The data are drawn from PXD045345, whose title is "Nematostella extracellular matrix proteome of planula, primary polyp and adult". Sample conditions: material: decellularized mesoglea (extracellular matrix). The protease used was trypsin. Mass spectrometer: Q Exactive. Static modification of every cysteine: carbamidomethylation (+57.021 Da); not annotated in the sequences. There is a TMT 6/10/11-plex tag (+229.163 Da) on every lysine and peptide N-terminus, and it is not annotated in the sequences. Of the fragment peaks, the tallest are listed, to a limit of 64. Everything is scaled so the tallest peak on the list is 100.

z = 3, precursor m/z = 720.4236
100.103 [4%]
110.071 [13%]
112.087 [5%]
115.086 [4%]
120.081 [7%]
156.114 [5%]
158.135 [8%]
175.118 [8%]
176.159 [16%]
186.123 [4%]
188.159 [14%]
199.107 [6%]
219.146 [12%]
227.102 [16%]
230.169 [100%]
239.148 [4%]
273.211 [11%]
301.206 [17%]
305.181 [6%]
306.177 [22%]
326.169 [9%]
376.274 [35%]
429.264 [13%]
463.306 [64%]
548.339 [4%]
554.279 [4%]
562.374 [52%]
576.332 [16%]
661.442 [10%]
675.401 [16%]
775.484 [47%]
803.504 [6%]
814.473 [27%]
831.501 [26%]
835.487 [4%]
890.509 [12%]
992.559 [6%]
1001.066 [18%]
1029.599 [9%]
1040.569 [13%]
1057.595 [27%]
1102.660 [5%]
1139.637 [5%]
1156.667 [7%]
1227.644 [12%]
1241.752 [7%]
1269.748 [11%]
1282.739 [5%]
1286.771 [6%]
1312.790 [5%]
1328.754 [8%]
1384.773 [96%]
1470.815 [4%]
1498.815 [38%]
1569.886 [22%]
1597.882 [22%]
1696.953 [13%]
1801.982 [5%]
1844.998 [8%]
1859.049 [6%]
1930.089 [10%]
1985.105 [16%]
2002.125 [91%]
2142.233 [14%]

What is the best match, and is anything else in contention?
AQFVRPEVLDNVVSK, secure

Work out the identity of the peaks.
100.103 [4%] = none
110.071 [13%] = none
112.087 [5%] = imm(R-NH3)
115.086 [4%] = none
120.081 [7%] = imm(F)
156.114 [5%] = none
158.135 [8%] = none
175.118 [8%] = none
176.159 [16%] = none
186.123 [4%] = none
188.159 [14%] = none
199.107 [6%] = int(PE-CO)
219.146 [12%] = none
227.102 [16%] = int(PE)
230.169 [100%] = intact tag
239.148 [4%] = none
273.211 [11%] = a1
301.206 [17%] = b1
305.181 [6%] = none
306.177 [22%] = none
326.169 [9%] = int(PEV)
376.274 [35%] = y1
429.264 [13%] = b2
463.306 [64%] = y2
548.339 [4%] = a3
554.279 [4%] = int(PEVLD)
562.374 [52%] = y3
576.332 [16%] = b3
661.442 [10%] = y4
675.401 [16%] = b4
775.484 [47%] = y5
803.504 [6%] = a5
814.473 [27%] = b5-NH3
831.501 [26%] = b5
835.487 [4%] = none
890.509 [12%] = y6
992.559 [6%] = none
1001.066 [18%] = none
1029.599 [9%] = a7
1040.569 [13%] = b7-NH3
1057.595 [27%] = b7
1102.660 [5%] = y8
1139.637 [5%] = b8-NH3
1156.667 [7%] = b8
1227.644 [12%] = none
1241.752 [7%] = a9
1269.748 [11%] = b9
1282.739 [5%] = none
1286.771 [6%] = none
1312.790 [5%] = none
1328.754 [8%] = y10
1384.773 [96%] = b10
1470.815 [4%] = a11
1498.815 [38%] = b11
1569.886 [22%] = a12
1597.882 [22%] = b12
1696.953 [13%] = b13
1801.982 [5%] = none
1844.998 [8%] = none
1859.049 [6%] = y14
1930.089 [10%] = none
1985.105 [16%] = none
2002.125 [91%] = none
2142.233 [14%] = none

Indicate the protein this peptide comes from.
Phosphoribosylformylglycinamidine synthase (NEMVEDRAFT_v1g79992, A7RFF5), residues 1258 to 1272.

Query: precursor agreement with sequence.
The m/z calculates to 720.4245, so the error is -1.2 ppm.

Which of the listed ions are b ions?
b1, b2, b3, b4, b5, b7, b8, b9, b10, b11, b12 and b13.